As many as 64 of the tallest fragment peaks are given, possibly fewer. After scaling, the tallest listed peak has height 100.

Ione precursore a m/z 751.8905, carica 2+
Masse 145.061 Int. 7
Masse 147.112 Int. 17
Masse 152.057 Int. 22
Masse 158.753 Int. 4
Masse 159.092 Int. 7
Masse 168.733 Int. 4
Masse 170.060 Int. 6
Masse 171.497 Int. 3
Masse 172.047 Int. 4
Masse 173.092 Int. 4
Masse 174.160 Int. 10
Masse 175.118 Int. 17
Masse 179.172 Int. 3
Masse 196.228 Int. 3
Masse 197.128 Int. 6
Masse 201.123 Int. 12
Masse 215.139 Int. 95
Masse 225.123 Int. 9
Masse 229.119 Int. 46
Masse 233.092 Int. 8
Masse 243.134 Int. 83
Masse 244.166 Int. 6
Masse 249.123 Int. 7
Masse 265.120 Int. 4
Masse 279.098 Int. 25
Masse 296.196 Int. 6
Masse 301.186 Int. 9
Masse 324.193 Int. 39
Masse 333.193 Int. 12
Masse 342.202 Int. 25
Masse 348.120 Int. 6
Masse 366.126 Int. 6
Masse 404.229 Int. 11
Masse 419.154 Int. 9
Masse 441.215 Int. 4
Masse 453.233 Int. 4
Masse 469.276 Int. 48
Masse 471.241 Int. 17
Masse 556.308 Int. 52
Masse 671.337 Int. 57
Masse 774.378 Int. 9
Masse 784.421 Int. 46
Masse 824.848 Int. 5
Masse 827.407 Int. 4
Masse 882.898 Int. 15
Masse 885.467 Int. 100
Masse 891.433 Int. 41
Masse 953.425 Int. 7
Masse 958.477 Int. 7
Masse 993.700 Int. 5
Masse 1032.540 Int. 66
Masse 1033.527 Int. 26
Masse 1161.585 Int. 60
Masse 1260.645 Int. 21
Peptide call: EIVEFTIDSPAGPK
Probability: 99%
Modifications: none | Elemental formula: C68H107N15O23 | Mass error: +0.0 ppm | Explained intensity: 73% | Bonds covered: 11 of 13 | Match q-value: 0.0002 | Protein match: Cyclin-dependent kinase 11.1 (cdk-11.1, Q09437) | Location: 237-250 | Organism: Caenorhabditis elegans | Residues whose order the peaks leave open: E1-I2, P10-A11
Ions assigned: 147.112: y1, 201.123: internal-VE-CO, 215.139: a2, 225.123: b2-H2O, 229.119: internal-VE, 243.134: b2, 244.166: y2, 249.123: internal-FT, 301.186: y3, 324.193: b3-H2O, 342.202: b3, 453.233: b4-H2O, 469.276: y5, 471.241: b4, 556.308: y6, 671.337: y7, 784.421: y8, 885.467: y9, 1032.540: y10, 1161.585: y11, 1260.645: y12

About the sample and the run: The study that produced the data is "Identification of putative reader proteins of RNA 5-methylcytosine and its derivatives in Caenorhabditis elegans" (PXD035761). The analysed material came from Caenorhabditis elegans. Enzymatic digestion was performed using trypsin. MS/MS acquired on Q Exactive. Fragment peaks have been charge-reduced to 1+ wherever their charge could be determined.